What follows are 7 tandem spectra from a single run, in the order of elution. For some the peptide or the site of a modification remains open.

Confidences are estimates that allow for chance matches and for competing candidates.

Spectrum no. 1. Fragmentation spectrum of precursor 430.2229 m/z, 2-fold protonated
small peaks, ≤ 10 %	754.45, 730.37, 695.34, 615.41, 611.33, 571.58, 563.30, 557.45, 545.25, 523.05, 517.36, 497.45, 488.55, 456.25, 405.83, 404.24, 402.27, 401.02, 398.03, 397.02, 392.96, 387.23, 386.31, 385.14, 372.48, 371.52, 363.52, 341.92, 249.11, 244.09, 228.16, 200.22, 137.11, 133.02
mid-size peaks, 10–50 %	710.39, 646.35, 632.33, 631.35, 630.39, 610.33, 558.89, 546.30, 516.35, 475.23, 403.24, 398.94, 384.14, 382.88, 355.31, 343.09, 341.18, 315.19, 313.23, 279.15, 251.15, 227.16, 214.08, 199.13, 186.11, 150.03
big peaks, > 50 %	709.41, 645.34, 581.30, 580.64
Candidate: unidentified

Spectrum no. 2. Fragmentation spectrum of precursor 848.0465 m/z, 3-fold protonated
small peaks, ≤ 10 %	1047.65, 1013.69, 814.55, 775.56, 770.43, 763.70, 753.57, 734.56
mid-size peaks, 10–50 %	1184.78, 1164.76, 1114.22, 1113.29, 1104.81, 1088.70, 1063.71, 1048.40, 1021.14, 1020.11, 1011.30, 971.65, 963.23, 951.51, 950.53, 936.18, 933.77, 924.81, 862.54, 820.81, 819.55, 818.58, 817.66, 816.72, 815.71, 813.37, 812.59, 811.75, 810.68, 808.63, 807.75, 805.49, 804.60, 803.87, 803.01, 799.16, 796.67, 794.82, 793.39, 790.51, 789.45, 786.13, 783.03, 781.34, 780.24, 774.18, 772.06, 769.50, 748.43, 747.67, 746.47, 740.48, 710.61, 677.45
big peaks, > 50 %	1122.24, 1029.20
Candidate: DALWDAFNDYHMITTADNIC(+57.02)R - confident
PTMs: carbamidomethylation on C20
Calculated monoisotopic mass: 2541.1053 Da
Precursor mass error: +4.9 ppm
Bond coverage: 12 of 20
Fragment annotation: 1029.20: y17^2, 1122.24: y18^2, 1184.78: b20^2, 936.18: y15^2, 950.53: y8, 1104.81: b19^2, 971.65: y16^2, 677.45: y5, 748.43: y6, 819.55: b7, 740.48: b12^2, 805.49: y13^2, 1048.40: b9 or b18^2, 951.51: y8 iso1, 862.54: y14^2, 1063.71: y9

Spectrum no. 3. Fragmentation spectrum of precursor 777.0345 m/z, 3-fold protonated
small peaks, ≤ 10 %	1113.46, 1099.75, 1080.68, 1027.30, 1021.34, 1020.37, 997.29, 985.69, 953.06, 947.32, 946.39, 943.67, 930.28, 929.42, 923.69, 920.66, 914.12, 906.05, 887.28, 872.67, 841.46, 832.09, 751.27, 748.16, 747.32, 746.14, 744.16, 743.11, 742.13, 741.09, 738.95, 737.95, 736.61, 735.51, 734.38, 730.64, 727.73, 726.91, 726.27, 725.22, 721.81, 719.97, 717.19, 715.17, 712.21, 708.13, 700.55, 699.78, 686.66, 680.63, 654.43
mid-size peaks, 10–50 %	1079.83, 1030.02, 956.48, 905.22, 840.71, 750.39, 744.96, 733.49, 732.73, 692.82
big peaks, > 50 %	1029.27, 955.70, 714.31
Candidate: NGTFTEEQIQEFVDHFIM(+15.99)K - leaning
Fragment annotation: 1029.27: y16^2, 955.70: y15^2, 905.22: y14^2 or y7, 840.71: y13^2, 1079.83: y17^2, 712.21: y11^2

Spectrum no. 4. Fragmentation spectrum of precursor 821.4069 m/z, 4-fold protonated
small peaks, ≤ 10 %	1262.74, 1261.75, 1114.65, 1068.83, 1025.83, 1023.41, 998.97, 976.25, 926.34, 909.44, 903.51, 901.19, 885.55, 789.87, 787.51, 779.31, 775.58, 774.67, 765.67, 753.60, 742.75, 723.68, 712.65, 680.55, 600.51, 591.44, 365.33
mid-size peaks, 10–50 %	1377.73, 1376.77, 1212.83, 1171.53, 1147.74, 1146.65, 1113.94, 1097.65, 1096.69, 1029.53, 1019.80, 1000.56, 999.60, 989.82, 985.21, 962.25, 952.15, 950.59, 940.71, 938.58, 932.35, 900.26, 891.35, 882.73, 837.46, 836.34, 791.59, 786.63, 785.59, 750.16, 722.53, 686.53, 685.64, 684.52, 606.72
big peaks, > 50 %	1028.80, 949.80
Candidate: GLTQASANAQDGISAVQTAEGALTEVHDMLQR - fairly confident
PTMs: none
Calculated monoisotopic mass: 3281.5946 Da
Precursor mass error: +1.2 ppm
Bond coverage: 12 of 31
Fragment annotation: 1028.80: y19^2, 949.80: y17^2, 900.26: y16^2, 836.34: y15^2, 785.59: y14^2, 985.21: y18^2, 750.16: y13^2, 1029.53: a11, 1113.94: y21^2, 1171.53: y22^2, 909.44: y26^3, 1114.65: b12, 1261.75: y24-H2O^2, 600.51: y16^3, 885.55: y25^3

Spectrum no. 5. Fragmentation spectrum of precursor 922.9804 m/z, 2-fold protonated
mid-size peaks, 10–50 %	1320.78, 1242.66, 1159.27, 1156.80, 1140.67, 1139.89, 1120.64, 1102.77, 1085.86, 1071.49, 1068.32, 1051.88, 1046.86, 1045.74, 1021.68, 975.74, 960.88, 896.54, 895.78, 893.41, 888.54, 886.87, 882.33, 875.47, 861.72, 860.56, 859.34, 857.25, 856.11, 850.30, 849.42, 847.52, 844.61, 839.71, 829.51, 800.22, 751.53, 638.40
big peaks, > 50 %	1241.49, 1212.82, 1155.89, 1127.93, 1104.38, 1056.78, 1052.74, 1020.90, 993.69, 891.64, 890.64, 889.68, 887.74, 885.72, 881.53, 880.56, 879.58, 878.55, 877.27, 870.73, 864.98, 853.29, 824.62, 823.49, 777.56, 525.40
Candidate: NFLTQTFNQLINYTK - fairly confident
PTMs: none
Calculated monoisotopic mass: 1843.9468 Da
Precursor mass error: -0.3 ppm
Bond coverage: 7 of 14
Fragment annotation: 1241.49: y10, 525.40: y4, 879.58: y7, 993.69: y8, 1140.67: y9, 751.53: y6, 1242.66: y10 iso1, 638.40: y5, 1320.78: b11

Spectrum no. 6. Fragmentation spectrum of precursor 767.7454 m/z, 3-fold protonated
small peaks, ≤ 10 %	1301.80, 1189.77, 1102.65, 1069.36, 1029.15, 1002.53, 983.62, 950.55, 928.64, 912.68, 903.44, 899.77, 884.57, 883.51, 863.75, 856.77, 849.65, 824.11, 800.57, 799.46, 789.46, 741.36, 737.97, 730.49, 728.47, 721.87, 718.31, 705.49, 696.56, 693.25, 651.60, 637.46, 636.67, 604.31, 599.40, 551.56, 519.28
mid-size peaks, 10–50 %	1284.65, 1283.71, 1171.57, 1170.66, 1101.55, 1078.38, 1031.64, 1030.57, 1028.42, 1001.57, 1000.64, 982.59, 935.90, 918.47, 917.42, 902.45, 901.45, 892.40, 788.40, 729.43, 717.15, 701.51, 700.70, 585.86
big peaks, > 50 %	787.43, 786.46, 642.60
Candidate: VFEEVIAEIASIVDGPISGEVK - confident
PTMs: none
Calculated monoisotopic mass: 2300.2151 Da
Precursor mass error: -0.3 ppm
Bond coverage: 10 of 21
Fragment annotation: 786.46: y8, 787.43: y8 iso1, 642.60: b12-H2O^2, 901.45: y9, 1000.64: y10, 917.42: b8, 902.45: y9 iso1, 1001.57: y10 iso1, 1078.38: b21^2, 918.47: b8 iso1, 729.43: y7, 935.90: b18^2, 1030.57: b9, 1028.42: b20^2 or y20^2, 892.40: b17^2, 585.86: b11-H2O^2, 1031.64: b9 iso1, 1101.55: b10 or y21^2, 1283.71: b12-H2O, 982.59: y10-H2O, 519.28: y5, 730.49: y7 iso1, 651.60: b12^2, 983.62: y10-H2O iso1, 1301.80: b12, 604.31: b5, 849.65: y17^2

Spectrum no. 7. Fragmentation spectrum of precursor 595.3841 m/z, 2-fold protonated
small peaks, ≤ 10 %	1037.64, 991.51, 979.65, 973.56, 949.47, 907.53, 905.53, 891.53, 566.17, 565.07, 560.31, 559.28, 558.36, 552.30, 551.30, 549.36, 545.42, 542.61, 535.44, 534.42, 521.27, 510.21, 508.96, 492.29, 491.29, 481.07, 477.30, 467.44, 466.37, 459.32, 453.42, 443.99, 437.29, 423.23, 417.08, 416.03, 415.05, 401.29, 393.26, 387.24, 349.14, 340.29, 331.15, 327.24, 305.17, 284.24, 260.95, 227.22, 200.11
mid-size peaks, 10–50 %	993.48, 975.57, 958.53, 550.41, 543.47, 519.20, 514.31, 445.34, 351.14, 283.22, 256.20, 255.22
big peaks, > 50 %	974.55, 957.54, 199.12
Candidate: unidentified

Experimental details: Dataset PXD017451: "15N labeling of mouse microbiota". Sample details: organism: Mus musculus gut microbiota; material: stool; treatment: 15N-labelled diet; mixture: labelled sample plus unlabelled day 0 reference. Proteins were digested with trypsin. Fragmentation: CID; instrument: LTQ Orbitrap Elite. Fragment masses are of low resolution, good to about 0.5 m/z.